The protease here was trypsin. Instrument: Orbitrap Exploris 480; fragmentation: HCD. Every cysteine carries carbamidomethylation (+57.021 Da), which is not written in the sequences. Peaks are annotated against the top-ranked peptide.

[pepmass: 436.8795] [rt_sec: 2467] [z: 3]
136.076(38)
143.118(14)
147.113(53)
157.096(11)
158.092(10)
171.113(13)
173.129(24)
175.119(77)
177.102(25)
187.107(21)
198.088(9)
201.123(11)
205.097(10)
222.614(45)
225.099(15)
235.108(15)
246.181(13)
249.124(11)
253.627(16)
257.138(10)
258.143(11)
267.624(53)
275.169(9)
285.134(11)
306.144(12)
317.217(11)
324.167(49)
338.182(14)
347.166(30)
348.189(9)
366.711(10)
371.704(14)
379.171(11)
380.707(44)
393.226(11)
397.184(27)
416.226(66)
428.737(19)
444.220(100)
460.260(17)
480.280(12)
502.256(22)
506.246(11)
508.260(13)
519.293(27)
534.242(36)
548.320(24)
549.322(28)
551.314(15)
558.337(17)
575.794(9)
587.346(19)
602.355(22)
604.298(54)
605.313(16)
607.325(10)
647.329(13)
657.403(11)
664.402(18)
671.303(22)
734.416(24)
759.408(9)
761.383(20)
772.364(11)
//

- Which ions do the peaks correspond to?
  175.119	y(1)
347.166	y(3)
444.220	y(4)
222.614	y(4)^2+
460.260	b(4)
607.325	b(5)
158.092	y(1)-NH3
348.189	int. TVF

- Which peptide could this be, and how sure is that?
  KMTVFEEPGDR (prob. 0.98)

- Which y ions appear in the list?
  y1, y3 and y4.

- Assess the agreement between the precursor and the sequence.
  theoretical_mz=436.8799; error=-1.0 ppm.

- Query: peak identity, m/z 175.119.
  The ion y(1) gives the peak at m/z 175.119; it corresponds to the last residue (R), charge 1+.

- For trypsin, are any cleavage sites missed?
  The chain stayed uncut after K1, which makes 1.